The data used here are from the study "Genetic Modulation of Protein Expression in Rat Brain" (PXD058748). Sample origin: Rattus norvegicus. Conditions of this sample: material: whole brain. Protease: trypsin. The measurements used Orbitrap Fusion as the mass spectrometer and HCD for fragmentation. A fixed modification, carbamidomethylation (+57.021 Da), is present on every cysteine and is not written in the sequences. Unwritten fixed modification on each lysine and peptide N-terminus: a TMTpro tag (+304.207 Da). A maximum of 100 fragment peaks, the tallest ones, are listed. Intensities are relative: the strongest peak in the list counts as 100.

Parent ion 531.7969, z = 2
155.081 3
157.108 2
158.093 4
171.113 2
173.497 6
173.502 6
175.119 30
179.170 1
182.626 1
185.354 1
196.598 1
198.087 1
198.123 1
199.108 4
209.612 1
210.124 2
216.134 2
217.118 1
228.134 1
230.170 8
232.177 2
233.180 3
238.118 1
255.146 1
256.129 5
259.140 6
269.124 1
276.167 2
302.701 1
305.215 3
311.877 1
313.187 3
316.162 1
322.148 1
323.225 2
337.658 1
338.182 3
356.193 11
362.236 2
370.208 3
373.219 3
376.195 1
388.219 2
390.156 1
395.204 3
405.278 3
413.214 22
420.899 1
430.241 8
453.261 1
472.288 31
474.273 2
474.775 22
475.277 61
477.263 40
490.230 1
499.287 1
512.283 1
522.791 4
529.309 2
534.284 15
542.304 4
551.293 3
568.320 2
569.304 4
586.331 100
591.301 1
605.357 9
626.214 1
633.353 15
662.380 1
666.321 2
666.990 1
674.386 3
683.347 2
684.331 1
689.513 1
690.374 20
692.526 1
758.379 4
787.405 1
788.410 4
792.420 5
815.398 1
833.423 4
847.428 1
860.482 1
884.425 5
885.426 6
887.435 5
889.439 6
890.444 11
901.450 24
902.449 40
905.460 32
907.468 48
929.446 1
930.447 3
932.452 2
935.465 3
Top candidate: GDGVGPTR (firm, 99%)
Error: +0.2 ppm | Bonds covered: 7 of 7 | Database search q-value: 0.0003 | Measured neutral mass: 1061.579 Da
Ion assignments: y1 (175.119), y2 (276.167), y3 (373.219), y4 (430.241), y5 (529.309), y6 (586.331), b1 (362.236), b2 (477.263), b3 (534.284), b4 (633.353), b5 (690.374), y1-H2O (157.108), y1-NH3 (158.093), y2-NH3 (259.140), y3-NH3 (356.193), y4-NH3 (413.214), y5-NH3 (512.283), y6-H2O (568.320), y6-NH3 (569.304), y7-H2O (683.347), y7-NH3 (684.331), a4 (605.357), a5 (662.380), prec-H2O^2 (522.791), internal GPT-H2O (238.118), internal GPT (256.129), whole tag (305.215)